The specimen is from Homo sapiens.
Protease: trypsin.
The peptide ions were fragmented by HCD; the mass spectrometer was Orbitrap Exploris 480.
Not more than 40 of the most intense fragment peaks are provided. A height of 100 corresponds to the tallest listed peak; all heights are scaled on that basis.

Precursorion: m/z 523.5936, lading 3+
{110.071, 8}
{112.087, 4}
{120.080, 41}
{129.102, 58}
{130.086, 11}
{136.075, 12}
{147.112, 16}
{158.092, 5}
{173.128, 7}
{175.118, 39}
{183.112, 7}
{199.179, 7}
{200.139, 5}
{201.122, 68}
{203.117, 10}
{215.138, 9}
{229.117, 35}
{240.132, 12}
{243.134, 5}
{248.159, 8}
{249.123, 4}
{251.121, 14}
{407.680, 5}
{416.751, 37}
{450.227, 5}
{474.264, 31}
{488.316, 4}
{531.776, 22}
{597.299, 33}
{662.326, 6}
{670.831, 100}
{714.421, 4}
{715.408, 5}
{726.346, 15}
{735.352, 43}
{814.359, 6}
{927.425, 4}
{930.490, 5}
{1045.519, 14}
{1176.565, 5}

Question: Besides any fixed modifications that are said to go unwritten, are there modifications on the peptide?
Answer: None to report.

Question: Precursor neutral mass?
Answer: First m/z − 1.00728, then × 3: 1567.759 Da.

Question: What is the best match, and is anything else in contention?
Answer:
1) VEFMDDTSRSIIR [almost certain]

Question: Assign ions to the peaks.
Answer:
y11²⁺ 670.831
a2 201.122
y12²⁺ 735.352
imm. F 120.080
y1 175.118
y7²⁺ 416.751
b2 229.117
y10²⁺ 597.299
y8²⁺ 474.264
y9²⁺ 531.776
y12-H2O²⁺ 726.346
y9-NH3 1045.519
y1-NH3 158.092
y8-NH3 930.490
y10-NH3 1176.565
y6-NH3 714.421
imm. R-NH3 112.087
y4 488.316

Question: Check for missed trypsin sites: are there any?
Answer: 1; cleavage was missed after R9.